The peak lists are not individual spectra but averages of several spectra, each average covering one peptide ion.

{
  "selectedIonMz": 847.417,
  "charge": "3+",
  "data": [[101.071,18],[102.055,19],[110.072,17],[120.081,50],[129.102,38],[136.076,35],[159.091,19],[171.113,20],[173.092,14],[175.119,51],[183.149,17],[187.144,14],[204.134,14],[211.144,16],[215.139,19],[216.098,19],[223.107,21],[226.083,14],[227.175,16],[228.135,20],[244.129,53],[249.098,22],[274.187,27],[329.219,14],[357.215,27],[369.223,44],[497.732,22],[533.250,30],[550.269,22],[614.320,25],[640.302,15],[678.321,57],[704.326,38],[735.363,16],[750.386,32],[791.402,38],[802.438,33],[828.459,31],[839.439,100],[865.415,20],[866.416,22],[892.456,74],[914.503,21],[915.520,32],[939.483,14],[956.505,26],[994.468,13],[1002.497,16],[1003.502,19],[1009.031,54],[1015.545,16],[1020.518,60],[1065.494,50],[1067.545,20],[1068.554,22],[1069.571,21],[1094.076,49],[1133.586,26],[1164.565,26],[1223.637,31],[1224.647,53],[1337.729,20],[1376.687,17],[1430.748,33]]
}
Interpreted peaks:
101.071 imm. Q
102.055 imm. E
120.081 imm. F
175.119 y(1)
357.215 internal DKI
497.732 b(8)++
533.250 b(9)++
550.269 y(4)
614.320 y(5)-CH4SO
678.321 y(5)
704.326 b(12)++
750.386 b(6)
791.402 y(6)
828.459 y(7)-CH4SO
865.415 b(7)
866.416 b(15)-H2O++
892.456 y(7)
956.505 y(8)-CH4SO
994.468 b(8)
1002.497 y(8)-H2O
1003.502 y(8)-NH3
1020.518 y(8)
1065.494 b(9)
1133.586 y(9)
1164.565 b(10)
1376.687 y(11)
Possible identities: {"M[+15.9949]DKIFVDEAVNELQTIQDM[+15.9949]LR": "99%"}
Modifications: oxidation on M1 and oxidation on M19
Matched intensity: 45%
Cleavages seen: 12 of 20
Protein match: Ribosomal protein uL3 glutamine methyltransferase (prmB, P39199)
Position in protein: 1-21
Protein's organism: Escherichia coli
Order not fixed by the main ion series: M1-V6, N11-E12, D18-L20

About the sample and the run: Sample source (organism): Escherichia coli. Method used for fragmentation: HCD.